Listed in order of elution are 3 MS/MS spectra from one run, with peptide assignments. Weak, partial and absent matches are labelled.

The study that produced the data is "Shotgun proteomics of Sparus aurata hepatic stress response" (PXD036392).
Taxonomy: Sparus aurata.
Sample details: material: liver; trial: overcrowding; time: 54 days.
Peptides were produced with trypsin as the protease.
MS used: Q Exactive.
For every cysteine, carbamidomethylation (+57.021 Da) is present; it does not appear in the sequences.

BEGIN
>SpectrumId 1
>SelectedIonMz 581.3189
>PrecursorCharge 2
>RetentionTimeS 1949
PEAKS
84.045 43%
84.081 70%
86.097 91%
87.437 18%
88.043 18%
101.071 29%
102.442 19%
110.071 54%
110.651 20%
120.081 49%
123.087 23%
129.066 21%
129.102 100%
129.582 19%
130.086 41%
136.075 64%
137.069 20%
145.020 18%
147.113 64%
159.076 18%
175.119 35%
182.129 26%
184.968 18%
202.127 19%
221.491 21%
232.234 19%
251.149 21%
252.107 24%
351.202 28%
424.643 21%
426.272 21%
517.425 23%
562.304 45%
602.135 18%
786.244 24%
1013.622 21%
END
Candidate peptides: no peptide assigned
Precursor neutral mass: 1160.623 Da

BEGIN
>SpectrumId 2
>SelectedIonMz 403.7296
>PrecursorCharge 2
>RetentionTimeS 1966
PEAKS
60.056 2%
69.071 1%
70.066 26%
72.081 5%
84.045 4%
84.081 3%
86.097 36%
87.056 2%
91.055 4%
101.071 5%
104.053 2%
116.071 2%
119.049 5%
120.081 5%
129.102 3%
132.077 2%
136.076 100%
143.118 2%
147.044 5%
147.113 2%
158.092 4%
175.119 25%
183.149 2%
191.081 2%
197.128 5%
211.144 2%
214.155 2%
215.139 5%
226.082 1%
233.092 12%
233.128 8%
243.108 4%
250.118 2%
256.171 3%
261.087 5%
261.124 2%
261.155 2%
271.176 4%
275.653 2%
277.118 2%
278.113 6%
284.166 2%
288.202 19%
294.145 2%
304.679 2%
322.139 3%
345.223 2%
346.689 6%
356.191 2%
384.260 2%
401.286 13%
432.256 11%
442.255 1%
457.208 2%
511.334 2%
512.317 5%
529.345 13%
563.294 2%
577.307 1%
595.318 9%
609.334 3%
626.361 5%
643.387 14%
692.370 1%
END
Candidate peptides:
1. QFVSGIR - 50%
Precursor neutral mass: 805.445 Da
Annotated peaks:
* 86.10 = immonium L/I
* 175.12 = y1
* 288.20 = y2
* 432.26 = y4
* 101.07 = a1
* 72.08 = immonium V
* 120.08 = immonium F
* 84.05 = immonium Q-NH3
* 271.18 = y2-NH3
* 158.09 = y1-NH3
* 345.22 = y3

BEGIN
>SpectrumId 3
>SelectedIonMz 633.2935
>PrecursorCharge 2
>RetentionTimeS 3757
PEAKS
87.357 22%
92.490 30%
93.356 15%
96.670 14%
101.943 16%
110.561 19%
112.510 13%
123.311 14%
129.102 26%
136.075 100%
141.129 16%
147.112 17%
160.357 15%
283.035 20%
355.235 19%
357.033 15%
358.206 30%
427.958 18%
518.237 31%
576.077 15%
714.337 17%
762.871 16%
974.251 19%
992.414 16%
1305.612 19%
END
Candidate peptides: no confident match
Precursor neutral mass: 1264.572 Da